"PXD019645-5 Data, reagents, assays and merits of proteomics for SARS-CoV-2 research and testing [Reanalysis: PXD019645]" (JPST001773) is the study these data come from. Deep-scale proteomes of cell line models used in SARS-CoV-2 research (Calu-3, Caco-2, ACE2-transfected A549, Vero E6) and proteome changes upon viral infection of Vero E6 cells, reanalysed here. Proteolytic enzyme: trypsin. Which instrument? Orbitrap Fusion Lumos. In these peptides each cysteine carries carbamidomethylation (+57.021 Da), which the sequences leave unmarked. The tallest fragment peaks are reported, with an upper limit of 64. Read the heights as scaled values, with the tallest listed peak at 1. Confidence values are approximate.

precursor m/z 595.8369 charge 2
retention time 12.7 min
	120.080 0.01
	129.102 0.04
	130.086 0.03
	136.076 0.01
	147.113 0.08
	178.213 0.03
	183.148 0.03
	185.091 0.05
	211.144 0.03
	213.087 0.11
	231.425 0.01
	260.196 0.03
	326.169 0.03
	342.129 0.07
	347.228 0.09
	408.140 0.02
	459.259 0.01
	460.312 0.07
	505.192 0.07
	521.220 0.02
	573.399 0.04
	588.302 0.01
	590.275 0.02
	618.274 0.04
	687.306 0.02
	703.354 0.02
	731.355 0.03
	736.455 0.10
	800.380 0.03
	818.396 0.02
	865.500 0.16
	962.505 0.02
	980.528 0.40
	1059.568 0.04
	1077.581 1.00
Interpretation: IPDEYLLSLK (confident)
Calculated mass: 1189.6594 Da | Bonds covered: 9 of 9
Fragment assignments: y9 (1077.581), y8 (980.528), y7 (865.500), PD internal (213.087), y6 (736.455), y3 (347.228), y1 (147.113), PDE internal (342.129), PDEY internal (505.192), y4 (460.312), PD-CO internal (185.091), y5 (573.399), b5 (618.274), y9-H2O (1059.568), y1-H2O (129.102), a2 (183.148), b6 (731.355), y1-NH3 (130.086), b2 (211.144), b3 (326.169), y2 (260.196), DEY internal (408.140), DEYL internal (521.220), immonium Y (136.076)